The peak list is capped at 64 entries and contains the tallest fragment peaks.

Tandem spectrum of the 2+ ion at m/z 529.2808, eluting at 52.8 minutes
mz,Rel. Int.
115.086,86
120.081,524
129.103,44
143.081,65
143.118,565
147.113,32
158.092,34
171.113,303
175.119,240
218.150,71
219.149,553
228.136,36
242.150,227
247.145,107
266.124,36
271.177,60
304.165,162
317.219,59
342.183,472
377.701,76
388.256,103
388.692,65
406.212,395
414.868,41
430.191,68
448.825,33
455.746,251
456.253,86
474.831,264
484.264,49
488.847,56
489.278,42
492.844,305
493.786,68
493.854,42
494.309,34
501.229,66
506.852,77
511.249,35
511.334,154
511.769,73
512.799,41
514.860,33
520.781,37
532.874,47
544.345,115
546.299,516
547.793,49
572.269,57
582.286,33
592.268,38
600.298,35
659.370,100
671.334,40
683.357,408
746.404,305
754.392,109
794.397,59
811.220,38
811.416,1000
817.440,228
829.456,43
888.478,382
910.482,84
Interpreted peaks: y1 +R = 175.119; y4 +NSI = 489.278; y5 +G = 546.299; y6 +H = 683.357; y6++ = 342.183; y7 +A = 754.392; y7++ = 377.701; y8 +G = 811.416; y8++ = 406.212; y9 +V = 910.482; y9++ = 455.746; b2 +FV = 247.145; b3 +G = 304.165; y1-NH3 = 158.092; y2-NH3 = 271.177; y8-NH3 = 794.397; a2 = 219.149; internal VGA = 228.136; internal GAH = 266.124; F immonium = 120.081
Suggested sequence: FVGAHGNSIR
How sure: 99%
Chemical formula: C46H72N16O13
Monoisotopic mass: 1056.5465 Da
Precursor mass error: +0.5 ppm
Intensity explained: 52%
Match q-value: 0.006
Observed mass: 1056.547 Da
Order not shown by the fragments: N7-I9

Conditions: Material from Streptococcus pneumoniae D39 was analysed. The sample: strain: D39; material: cell lysate; medium: C+Y medium; time: exponential phase (OD600 0.2); extract: GFP-Trap pull-down. The proteins underwent trypsin digestion. Instrument | Orbitrap Exploris 480.